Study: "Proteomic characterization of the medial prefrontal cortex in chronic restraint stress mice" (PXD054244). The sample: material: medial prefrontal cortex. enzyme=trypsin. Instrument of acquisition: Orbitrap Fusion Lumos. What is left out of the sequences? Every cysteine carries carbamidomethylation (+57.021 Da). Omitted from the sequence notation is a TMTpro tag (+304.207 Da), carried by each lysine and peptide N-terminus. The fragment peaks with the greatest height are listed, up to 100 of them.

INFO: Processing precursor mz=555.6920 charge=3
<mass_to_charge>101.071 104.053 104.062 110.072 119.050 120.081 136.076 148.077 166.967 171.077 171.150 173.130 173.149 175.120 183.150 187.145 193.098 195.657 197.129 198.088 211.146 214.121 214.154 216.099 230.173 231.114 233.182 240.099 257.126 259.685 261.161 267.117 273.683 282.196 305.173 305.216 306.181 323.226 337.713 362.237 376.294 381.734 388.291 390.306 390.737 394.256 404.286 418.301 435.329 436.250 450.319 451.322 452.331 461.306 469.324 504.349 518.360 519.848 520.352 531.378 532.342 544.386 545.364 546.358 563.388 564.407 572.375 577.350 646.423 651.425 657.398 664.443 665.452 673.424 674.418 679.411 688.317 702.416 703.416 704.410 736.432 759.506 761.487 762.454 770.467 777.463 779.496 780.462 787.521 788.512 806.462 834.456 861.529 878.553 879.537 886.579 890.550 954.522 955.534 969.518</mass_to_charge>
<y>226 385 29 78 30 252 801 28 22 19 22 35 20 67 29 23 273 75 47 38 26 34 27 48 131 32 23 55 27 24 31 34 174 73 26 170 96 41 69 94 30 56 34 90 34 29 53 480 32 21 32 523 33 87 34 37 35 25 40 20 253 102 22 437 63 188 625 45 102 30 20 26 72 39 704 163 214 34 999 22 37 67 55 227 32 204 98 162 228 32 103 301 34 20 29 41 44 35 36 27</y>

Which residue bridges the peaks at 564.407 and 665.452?
The spacing of 101.045 matches threonine (T), whose residue mass is 101.048.

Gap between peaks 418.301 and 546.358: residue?
The interval measures 128.057 and matches glutamine (Q), residue mass 128.059.

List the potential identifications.
IQQLVNTLK
Confidence in the match: confident

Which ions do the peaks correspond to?
* 451.322 = y1
* 564.407 = y2
* 665.452 = y3
* 779.496 = y4
* 418.301 = b1
* 546.358 = b2
* 674.418 = b3
* 886.579 = b5
* 761.487 = y4-H2O
* 381.734 = y4-NH3 2+
* 861.529 = y5-NH3
* 657.398 = b3-NH3
* 770.467 = b4-NH3
* 390.306 = a1
* 518.360 = a2
* 646.423 = a3
* 101.071 = imm. Q
* 305.216 = whole tag

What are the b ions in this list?
b1, b2, b3 and b5.